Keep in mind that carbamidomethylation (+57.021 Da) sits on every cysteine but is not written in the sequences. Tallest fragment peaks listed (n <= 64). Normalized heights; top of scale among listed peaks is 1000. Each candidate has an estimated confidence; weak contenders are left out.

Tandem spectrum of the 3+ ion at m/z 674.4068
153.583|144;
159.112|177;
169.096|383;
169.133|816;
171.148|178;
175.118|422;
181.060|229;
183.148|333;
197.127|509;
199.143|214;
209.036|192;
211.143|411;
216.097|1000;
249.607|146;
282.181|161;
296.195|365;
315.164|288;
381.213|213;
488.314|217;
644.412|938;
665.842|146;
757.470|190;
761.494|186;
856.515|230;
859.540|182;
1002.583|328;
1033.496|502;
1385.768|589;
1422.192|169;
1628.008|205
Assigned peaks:
* 175.12 = y1
* 183.15 = a2
* 211.14 = b2
* 296.20 = PVV internal
* 488.31 = y4
* 644.41 = y6
* 856.52 = y17²⁺
* 1002.58 = y10
* 1385.77 = y14
Top hit: LPVVVKPASQGSTIGVTIVR - strong
From protein: D-alanine--D-alanine ligase (ddlB, A0A0K2G7W2) | Protein positions: 143-162

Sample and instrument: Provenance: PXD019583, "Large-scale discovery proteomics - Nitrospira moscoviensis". Biological source: Nitrospira moscoviensis. Sample conditions: run type: fraction series; strain: M-1; genome: NZ_CP011801.1; material: cells; medium: NOB mineral salts medium with nitrite; setting: membrane bioreactor, steady state; extract: soluble protein fraction, high pH reversed-phase fractionated; fraction: high pH fraction 8. Proteins were digested with trypsin. The peptides were measured on Q Exactive.